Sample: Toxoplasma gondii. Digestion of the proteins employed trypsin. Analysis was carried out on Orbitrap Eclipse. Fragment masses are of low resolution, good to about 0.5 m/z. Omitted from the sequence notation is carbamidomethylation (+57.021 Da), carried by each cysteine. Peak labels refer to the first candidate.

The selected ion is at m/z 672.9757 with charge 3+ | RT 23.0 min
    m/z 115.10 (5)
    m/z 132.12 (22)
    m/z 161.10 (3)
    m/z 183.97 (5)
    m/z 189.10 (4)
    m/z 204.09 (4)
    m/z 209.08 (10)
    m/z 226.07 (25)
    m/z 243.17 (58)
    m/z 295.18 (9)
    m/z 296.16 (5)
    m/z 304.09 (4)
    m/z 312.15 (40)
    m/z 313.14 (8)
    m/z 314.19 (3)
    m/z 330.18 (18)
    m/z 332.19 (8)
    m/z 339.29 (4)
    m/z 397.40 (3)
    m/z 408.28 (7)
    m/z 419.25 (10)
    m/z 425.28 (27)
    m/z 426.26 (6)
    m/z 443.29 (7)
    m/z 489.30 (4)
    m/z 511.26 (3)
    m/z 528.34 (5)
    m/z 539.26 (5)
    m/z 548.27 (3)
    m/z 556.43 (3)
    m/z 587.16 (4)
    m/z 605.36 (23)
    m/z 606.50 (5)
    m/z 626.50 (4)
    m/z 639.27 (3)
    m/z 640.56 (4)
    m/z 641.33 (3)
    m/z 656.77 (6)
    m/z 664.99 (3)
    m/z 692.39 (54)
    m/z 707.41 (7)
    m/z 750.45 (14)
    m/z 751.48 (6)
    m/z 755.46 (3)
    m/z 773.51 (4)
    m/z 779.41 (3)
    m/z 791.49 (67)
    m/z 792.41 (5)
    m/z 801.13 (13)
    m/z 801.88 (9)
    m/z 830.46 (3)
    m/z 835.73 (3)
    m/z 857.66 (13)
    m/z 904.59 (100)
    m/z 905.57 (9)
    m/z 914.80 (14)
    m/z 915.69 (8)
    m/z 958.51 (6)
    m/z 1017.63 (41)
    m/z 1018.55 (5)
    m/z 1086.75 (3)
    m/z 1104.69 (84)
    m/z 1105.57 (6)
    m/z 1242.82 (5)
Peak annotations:
489.30 → y4
750.45 → y13++
801.13 → y14++ +T
857.66 → y15++ +L
914.80 → y16++ +D
958.51 → y17++ +S
189.10 → b2 +TS
304.09 → b3 +D
209.08 → b4++ +L
605.36 → b6 +TS
161.10 → a2
779.41 → a8
606.50 → b6 13C
Peptide matches:
1. TSDLTSTTYEEGQDGTRR | 90%
PTMs: none
Molecular formula: C80H129N25O36
Theoretical neutral mass: 2015.9032 Da
Bonds covered: 7 of 17
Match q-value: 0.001
Protein's organism: Toxoplasma gondii